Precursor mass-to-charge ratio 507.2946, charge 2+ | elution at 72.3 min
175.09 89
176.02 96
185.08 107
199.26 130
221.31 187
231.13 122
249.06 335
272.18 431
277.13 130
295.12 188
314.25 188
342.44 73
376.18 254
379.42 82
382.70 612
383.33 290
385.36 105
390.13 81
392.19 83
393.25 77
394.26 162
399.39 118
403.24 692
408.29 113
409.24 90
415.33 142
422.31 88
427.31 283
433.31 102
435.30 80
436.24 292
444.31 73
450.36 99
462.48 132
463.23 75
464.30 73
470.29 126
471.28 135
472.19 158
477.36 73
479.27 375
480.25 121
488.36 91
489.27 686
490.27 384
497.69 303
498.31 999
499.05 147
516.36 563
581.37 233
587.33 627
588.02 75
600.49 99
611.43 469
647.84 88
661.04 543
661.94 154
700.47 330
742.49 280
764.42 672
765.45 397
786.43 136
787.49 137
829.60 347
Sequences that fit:
1. LAELALMPR (99%)
Modifications: none
Elemental formula: C45H80N12O12S
Precursor error: +0.7 ppm
Intensity explained: 30%
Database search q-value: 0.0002
Source protein: RNA polymerase-associated protein RapA (MXAN_0737, Q1DEC0)
Position in protein: 661-669
Species: Myxococcus xanthus
Fragment annotation:
175.09  y1
185.08  b2
272.18  y2
314.25  b3
403.24  y3
415.33  y7++
427.31  b4
516.36  y4
587.33  y5
611.43  b6
700.47  y6
742.49  b7
829.60  y7

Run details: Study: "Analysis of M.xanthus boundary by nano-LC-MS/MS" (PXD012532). This sample is of Myxococcus xanthus DK 1622 origin. The sample: strain: DK1622; material: colony cells from interaction zone; medium: CTT agar (1.5%); pairing: wild type with wild type (non-boundary); genotype: wild type. Digestion protease: trypsin. The instrument in this experiment was LTQ Orbitrap Velos; ions were fragmented by CID. Low-resolution MS/MS; allow 0.5 m/z on fragment masses.